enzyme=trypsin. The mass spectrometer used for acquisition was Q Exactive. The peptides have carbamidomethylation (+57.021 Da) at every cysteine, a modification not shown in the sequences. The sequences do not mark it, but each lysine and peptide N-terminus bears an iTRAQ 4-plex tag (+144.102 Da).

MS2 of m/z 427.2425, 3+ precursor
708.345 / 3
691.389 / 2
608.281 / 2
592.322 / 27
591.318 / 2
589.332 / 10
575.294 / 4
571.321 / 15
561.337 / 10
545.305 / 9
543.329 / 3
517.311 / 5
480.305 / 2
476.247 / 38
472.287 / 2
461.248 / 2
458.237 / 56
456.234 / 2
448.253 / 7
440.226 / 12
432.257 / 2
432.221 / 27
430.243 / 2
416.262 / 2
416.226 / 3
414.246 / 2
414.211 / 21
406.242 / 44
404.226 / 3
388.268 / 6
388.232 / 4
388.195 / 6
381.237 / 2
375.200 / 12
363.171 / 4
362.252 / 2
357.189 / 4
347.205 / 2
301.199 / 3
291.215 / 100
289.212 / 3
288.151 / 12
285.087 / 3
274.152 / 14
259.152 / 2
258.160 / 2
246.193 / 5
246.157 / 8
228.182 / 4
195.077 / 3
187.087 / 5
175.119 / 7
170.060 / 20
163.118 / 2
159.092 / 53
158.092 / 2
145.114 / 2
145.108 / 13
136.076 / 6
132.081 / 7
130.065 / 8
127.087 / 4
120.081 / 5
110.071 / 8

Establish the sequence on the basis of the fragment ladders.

The precursor sits at m/z 427.2425 with charge 3+, so the neutral mass is 1278.706 Da.

Starting from water plus a proton (19.018), the y series reads from the C-terminus:
y1 291.215: +272.197 = K(+144.10)
y2 406.242: +115.027 = D
y3 592.322: +186.080 = W
y4 691.389: +99.067 = V
Mass difference, last y ion to MH+: 588.32 = an unresolved gap

b ions, from the N-terminus, starting at a proton (1.007):
b1 274.152: +273.145 = E with the terminal +144.10
b2 375.200: +101.048 = T
b3 476.247: +101.047 = T
b4 589.332: +113.085 = L/I

With a calculated mass of 1278.706 Da, ETTIVWDK is the matched peptide. Caveat: nothing in these steps tells L from I.

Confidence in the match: 0.99
What each peak is: 291.215 (y1 +K), 406.242 (y2 +D), 592.322 (y3 +W), 691.389 (y4 +V), 274.152 (b1 +E), 375.200 (b2 +T), 476.247 (b3 +T), 589.332 (b4 +I), 388.232 (y2-H2O), 575.294 (y3-NH3), 288.151 (y3-NH3 2+), 357.189 (b2-H2O), 458.237 (b3-H2O), 571.321 (b4-H2O), 246.157 (a1), 347.205 (a2), 448.253 (a3), 561.337 (a4), 159.092 (imm. W), 145.108 (tag ion)